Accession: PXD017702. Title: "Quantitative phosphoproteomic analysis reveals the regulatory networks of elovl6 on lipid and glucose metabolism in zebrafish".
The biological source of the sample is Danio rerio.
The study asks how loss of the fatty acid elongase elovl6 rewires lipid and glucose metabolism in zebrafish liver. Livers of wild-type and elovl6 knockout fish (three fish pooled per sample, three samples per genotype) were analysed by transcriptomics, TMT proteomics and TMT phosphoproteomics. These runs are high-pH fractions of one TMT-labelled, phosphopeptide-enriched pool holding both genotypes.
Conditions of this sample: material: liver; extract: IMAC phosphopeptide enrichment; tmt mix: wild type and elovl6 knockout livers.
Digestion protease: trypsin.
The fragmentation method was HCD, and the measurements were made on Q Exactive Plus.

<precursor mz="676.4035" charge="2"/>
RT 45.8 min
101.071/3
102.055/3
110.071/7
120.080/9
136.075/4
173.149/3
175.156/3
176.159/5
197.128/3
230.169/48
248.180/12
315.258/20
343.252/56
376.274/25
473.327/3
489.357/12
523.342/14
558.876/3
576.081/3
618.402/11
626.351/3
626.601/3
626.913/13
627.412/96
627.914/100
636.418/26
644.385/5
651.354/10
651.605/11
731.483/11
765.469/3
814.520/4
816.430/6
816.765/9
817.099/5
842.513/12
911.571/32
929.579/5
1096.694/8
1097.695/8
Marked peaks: 376.274 (y1 +K[TMT6plex]), 489.357 (y2 +I), 618.402 (y3 +E), 731.483 (y4 +I), 343.252 (b1 +[TMT6plex]-L), 814.520 (y5-H3PO4), 911.571 (y6-H3PO4), 523.342 (b3-H3PO4), 765.469 (b5-H3PO4), 315.258 (a1), 627.412 (parent-H3PO4^2), 102.055 (immonium E), 230.169 (tag ion), 627.914 (parent-H3PO4^2 M+1)
Candidate: [TMT6plex]-LPT[Phospho]IEIK[TMT6plex]
Probability: 0.99
Chemical formula: C54[13C]8H109N10[15N]2O18P; Explained intensity: 71%; Bond coverage: 5 of 6; Protein's organism: Danio rerio; Neutral mass: 1350.792 Da; Order not shown by the fragments: P2-T3